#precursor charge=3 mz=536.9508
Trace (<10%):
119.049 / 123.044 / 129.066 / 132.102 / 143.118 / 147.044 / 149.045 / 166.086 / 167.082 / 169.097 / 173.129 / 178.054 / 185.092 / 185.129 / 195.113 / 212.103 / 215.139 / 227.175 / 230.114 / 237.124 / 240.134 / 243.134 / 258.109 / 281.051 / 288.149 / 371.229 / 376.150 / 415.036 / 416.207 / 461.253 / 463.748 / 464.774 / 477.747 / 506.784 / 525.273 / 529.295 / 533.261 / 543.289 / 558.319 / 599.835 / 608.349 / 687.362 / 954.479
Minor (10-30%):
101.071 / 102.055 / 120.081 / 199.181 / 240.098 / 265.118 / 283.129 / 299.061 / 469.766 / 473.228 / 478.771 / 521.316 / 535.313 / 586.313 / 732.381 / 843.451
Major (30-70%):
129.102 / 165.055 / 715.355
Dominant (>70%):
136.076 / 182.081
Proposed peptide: RMQGLEKLIEQTY (0.99)
Elemental formula: C70H117N19O22S; Theoretical neutral mass: 1607.8341 Da; Mass error: -2.2 ppm; Measured neutral mass: 1607.831 Da; Order not fixed by the main ion series: R1-M2
Fragment matches:
182.081: y1
283.129: y2
288.149: b2
416.207: b3
473.228: b4
586.313: b5
715.355: b6
843.451: b7
478.771: b8++
535.313: b9++
599.835: b10++
265.118: y2-H2O
469.766: b8-H2O++
558.319: a5
687.362: a6
199.181: internal-LI-CO
212.103: internal-QT-H2O
215.139: internal-LE-CO
227.175: internal-LI
230.114: internal-QT
240.098: internal-EQ-H2O
243.134: internal-LE
258.109: internal-EQ
371.229: internal-LEK
101.071: immonium Q
102.055: immonium E
136.076: immonium Y

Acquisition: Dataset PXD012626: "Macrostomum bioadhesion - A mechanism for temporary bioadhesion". Source organism: Macrostomum lignano. Sample conditions: strain: DV1; material: adhesive footprints. Protease used: chymotrypsin. For these measurements the instrument was Q Exactive and fragmentation was done by HCD.